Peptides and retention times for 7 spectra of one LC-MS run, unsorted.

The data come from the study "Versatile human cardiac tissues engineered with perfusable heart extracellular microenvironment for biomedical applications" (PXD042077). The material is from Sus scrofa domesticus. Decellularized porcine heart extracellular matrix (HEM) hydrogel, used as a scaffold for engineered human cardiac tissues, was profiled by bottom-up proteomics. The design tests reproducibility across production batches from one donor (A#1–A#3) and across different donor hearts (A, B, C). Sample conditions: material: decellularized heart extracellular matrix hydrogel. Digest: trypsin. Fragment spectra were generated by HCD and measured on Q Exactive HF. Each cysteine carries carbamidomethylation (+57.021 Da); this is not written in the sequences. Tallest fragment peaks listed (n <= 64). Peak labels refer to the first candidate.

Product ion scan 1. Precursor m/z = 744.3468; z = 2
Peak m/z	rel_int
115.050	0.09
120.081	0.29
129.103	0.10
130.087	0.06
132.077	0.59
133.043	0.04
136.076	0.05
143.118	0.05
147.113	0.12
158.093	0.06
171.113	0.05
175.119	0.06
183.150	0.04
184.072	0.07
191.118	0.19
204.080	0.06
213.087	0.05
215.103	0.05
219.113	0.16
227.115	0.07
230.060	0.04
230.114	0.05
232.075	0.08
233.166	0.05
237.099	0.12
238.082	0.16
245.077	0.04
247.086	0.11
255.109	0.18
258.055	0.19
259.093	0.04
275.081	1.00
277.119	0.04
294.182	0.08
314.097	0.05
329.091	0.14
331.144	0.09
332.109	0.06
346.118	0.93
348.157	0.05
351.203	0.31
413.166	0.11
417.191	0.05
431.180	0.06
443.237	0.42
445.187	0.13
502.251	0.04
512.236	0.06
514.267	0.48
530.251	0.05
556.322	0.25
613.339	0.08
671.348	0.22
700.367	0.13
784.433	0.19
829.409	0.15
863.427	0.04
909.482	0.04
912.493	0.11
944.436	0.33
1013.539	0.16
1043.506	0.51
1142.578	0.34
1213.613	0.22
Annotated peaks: 147.113 is y1 | 294.182 is y2 | 351.203 is y3 | 514.267 is y4 | 613.339 is y5 | 700.367 is y6 | 829.409 is y7 | 944.436 is y8 | 1043.506 is y9 | 1142.578 is y10 | 1213.613 is y11 | 275.081 is b2 | 346.118 is b3 | 445.187 is b4 | 129.103 is y1-H2O | 130.087 is y1-NH3 | 258.055 is b2-NH3 | 329.091 is b3-NH3 | 247.086 is a2 | 417.191 is a4 | 143.118 is AV-CO internal | 171.113 is AV internal | 204.080 is CA-CO internal | 215.103 is VD internal | 232.075 is CA internal | 245.077 is DE internal | 314.097 is DES-H2O internal | 331.144 is CAV internal | 332.109 is DES internal | 431.180 is VDES internal | 120.081 is imm(F) | 133.043 is imm(C(cam)) | 136.076 is imm(Y)
Match: NCAVVDESVYGFK
Confidence: confident
Retention time: 37.2 min

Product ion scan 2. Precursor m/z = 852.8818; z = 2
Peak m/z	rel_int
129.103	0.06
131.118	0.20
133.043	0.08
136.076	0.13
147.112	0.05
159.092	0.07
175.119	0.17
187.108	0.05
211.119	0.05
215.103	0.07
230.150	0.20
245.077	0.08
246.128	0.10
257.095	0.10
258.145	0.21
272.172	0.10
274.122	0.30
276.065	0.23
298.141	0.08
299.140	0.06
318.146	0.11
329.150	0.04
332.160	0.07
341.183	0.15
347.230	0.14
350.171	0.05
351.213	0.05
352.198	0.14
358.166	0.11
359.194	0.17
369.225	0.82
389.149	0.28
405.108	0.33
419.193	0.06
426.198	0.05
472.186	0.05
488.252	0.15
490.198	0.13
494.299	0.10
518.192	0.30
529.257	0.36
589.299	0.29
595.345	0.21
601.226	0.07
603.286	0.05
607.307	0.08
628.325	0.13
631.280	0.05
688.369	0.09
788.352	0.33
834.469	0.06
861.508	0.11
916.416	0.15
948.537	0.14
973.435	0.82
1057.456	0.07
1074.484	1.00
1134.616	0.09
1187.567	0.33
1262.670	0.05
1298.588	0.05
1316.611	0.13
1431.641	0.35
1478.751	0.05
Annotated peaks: 175.119 is y1 | 272.172 is y2 | 369.225 is y3 | 529.257 is y4 | 628.325 is y5 | 788.352 is y6 | 916.416 is y7 | 973.435 is y8 | 1074.484 is y9 | 1187.567 is y10 | 1316.611 is y11 | 1431.641 is y12 | 274.122 is b2 | 389.149 is b3 | 518.192 is b4 | 631.280 is b5 | 351.213 is y3-H2O | 352.198 is y3-NH3 | 1057.456 is y9-NH3 | 246.128 is a2 | 490.198 is a4 | 603.286 is a5 | 245.077 is DE internal | 276.065 is CD internal | 405.108 is CDE internal | 133.043 is imm(C(cam))
Match: LCDELTGQCVCPPR
Confidence: confident
Retention time: 34.5 min

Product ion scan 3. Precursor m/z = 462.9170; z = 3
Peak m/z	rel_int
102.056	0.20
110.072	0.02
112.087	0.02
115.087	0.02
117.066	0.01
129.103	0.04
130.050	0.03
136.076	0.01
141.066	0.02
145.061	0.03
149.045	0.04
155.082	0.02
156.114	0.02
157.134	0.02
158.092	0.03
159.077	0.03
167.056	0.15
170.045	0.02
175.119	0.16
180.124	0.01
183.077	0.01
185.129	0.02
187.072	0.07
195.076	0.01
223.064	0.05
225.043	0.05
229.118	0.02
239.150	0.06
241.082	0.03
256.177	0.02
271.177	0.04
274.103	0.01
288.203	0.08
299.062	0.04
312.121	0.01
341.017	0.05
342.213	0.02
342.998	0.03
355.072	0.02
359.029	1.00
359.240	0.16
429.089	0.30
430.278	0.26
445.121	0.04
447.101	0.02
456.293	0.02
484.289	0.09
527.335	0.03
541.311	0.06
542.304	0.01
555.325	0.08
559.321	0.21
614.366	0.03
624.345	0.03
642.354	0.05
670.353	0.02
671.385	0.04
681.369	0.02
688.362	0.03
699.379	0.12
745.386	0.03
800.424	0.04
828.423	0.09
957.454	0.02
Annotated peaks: 175.119 is y1 | 288.203 is y2 | 359.240 is y3 | 180.124 is y3 2+ | 430.278 is y4 | 559.321 is y5 | 688.362 is y6 | 745.386 is y7 | 256.177 is b2 | 484.289 is b4 | 555.325 is b5 | 642.354 is b6 | 699.379 is b7 | 828.423 is b8 | 158.092 is y1-NH3 | 271.177 is y2-NH3 | 342.213 is y3-NH3 | 541.311 is y5-H2O | 670.353 is y6-H2O | 239.150 is b2-NH3 | 624.345 is b6-H2O | 681.369 is b7-H2O | 456.293 is a4 | 614.366 is a6 | 671.385 is a7 | 800.424 is a8 | 274.103 is SGE internal | 102.056 is imm(E) | 112.087 is imm(R-NH3)
Match: VRVEASGEEAALR
Confidence: confident
Retention time: 29.3 min

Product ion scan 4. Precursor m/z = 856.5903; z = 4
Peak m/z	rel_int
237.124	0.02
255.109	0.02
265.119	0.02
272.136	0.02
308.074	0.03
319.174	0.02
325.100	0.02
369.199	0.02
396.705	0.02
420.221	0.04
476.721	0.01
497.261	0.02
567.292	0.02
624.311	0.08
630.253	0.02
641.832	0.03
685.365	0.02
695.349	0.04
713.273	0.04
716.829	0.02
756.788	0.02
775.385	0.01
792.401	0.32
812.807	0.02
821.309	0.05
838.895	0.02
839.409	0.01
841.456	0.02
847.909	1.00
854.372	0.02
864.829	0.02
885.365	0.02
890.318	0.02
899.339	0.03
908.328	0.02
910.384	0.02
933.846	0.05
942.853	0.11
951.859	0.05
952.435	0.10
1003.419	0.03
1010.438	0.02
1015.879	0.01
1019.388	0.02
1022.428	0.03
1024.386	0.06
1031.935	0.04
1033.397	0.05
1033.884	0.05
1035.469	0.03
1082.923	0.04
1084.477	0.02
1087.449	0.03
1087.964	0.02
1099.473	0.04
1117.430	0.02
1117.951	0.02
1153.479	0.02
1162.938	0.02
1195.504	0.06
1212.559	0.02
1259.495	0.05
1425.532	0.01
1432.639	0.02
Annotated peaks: 319.174 is y3 | 420.221 is y4 | 567.292 is y5 | 624.311 is y6 | 695.349 is y7 | 792.401 is y8 | 396.705 is y8 2+ | 952.435 is y9 | 476.721 is y9 2+ | 1099.473 is y10 | 1259.495 is y11 | 630.253 is y11 2+ | 272.136 is b2 | 885.365 is b8 | 1022.428 is b9 | 1425.532 is b12 | 713.273 is b12 2+ | 756.788 is b13 2+ | 821.309 is b14 2+ | 864.829 is b15 2+ | 951.859 is b17 2+ | 1033.397 is b18 2+ | 1082.923 is b19 2+ | 1162.938 is b20 2+ | 775.385 is y8-NH3 | 1035.469 is y10-CH4SO | 1195.504 is y11-CH4SO | 255.109 is b2-NH3 | 812.807 is b14-NH3 2+ | 899.339 is b16-H2O 2+ | 942.853 is b17-H2O 2+ | 1024.386 is b18-H2O 2+ | 308.074 is CM(ox) internal
Match: DRPCQNGGHCQDSESSSYVCM(ox)CPAGFTGSR
Confidence: confident
Retention time: 31.1 min

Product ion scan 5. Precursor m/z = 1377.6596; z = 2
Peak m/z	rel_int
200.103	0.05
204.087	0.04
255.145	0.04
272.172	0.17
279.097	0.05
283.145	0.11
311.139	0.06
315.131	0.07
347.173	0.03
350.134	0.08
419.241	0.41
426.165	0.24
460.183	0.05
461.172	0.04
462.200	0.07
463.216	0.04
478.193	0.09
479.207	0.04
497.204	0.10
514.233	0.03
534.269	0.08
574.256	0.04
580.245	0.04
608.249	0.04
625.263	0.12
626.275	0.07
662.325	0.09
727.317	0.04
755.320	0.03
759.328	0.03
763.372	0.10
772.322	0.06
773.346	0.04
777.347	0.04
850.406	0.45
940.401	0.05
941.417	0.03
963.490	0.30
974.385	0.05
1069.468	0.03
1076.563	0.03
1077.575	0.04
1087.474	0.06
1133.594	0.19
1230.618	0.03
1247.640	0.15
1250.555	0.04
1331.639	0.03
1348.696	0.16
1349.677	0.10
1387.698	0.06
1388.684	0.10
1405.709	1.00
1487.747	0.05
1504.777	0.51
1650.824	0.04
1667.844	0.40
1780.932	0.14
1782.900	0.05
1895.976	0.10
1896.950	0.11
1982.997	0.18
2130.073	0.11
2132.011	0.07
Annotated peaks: 272.172 is y2 | 419.241 is y3 | 534.269 is y4 | 662.325 is y5 | 763.372 is y6 | 850.406 is y7 | 963.490 is y8 | 1076.563 is y9 | 1133.594 is y10 | 1247.640 is y11 | 1348.696 is y12 | 1405.709 is y13 | 1504.777 is y14 | 1667.844 is y15 | 1780.932 is y16 | 1982.997 is y18 | 2130.073 is y19 | 311.139 is b2 | 426.165 is b3 | 497.204 is b4 | 625.263 is b5 | 772.322 is b6 | 974.385 is b8 | 1087.474 is b9 | 255.145 is y2-NH3 | 1230.618 is y11-NH3 | 1387.698 is y13-H2O | 1388.684 is y13-NH3 | 1487.747 is y14-NH3 | 1650.824 is y15-NH3 | 1069.468 is b9-H2O | 283.145 is a2 | 200.103 is AQ internal | 279.097 is YD internal | 315.131 is DAQ internal | 347.173 is AQF internal | 350.134 is YDA internal | 462.200 is DAQF internal | 478.193 is YDAQ internal | 1077.575 is y9 isotope
Match: FYDAQFSDLYVGTNGIISTQDFPR
Confidence: confident
Retention time: 46.6 min

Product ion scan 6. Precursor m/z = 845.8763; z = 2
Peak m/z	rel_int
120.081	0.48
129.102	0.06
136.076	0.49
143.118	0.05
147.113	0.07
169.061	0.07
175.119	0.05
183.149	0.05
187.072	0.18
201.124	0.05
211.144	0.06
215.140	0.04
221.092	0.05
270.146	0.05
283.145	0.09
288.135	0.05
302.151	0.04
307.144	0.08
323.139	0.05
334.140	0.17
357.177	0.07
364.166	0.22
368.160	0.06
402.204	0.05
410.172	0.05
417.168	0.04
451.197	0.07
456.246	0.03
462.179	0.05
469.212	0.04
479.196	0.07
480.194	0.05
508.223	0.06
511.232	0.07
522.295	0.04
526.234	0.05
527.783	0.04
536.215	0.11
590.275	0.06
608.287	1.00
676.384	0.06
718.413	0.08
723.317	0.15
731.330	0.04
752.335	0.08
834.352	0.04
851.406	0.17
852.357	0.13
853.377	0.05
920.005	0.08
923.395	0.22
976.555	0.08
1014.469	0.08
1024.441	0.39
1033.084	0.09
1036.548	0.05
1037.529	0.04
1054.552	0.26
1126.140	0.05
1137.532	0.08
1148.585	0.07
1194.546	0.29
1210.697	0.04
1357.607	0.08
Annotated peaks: 147.113 is y1 | 307.144 is y2 | 364.166 is y3 | 511.232 is y4 | 608.287 is y5 | 723.317 is y6 | 852.357 is y7 | 923.395 is y8 | 1024.441 is y9 | 1137.532 is y10 | 1194.546 is y11 | 1357.607 is y12 | 187.072 is b2 | 334.140 is b3 | 129.102 is y1-H2O | 834.352 is y7-H2O | 169.061 is b2-H2O | 479.196 is b4-H2O | 536.215 is b5-H2O | 215.140 is LT internal | 221.092 is YG internal | 302.151 is PFG internal | 368.160 is GFY internal | 462.179 is PFGC internal | 120.081 is imm(F) | 136.076 is imm(Y)
Match: EGFYGLTAEDPFGCK
Confidence: confident
Retention time: 43.0 min

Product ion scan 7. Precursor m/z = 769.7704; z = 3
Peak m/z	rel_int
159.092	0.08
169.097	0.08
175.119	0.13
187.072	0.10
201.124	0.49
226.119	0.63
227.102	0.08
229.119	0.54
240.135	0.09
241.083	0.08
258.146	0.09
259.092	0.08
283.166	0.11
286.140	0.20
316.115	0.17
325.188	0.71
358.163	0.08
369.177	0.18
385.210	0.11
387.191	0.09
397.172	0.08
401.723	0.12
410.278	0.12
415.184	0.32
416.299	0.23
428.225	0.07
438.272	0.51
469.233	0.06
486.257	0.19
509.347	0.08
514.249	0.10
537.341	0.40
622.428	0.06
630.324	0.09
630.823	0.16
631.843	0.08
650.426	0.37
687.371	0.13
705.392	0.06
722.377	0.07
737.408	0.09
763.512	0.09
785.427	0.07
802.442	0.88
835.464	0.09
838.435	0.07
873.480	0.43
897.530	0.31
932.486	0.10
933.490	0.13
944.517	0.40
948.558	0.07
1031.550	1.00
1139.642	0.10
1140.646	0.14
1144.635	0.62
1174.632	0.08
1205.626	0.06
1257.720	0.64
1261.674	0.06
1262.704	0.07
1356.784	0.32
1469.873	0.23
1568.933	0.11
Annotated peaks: 175.119 is y1 | 416.299 is y3 | 705.392 is y6 | 802.442 is y7 | 401.723 is y7 2+ | 873.480 is y8 | 944.517 is y9 | 1031.550 is y10 | 1144.635 is y11 | 1257.720 is y12 | 1356.784 is y13 | 1469.873 is y14 | 1568.933 is y15 | 897.530 is y17 2+ | 229.119 is b2 | 358.163 is b3 | 415.184 is b4 | 514.249 is b5 | 838.435 is b8 | 397.172 is b4-H2O | 201.124 is a2 | 387.191 is a4 | 486.257 is a5 | 169.097 is AP internal | 187.072 is EG internal | 226.119 is PQ internal | 240.135 is AAP internal | 241.083 is EE-H2O internal | 259.092 is EE internal | 286.140 is EGV internal | 316.115 is EEG internal | 325.188 is VPQ internal | 438.272 is PQVL internal | 537.341 is PQVLV internal | 650.426 is PQVLVL internal
Match: VEEGVPQVLVLISAAPSSDKIR
Confidence: confident
Retention time: 43.1 min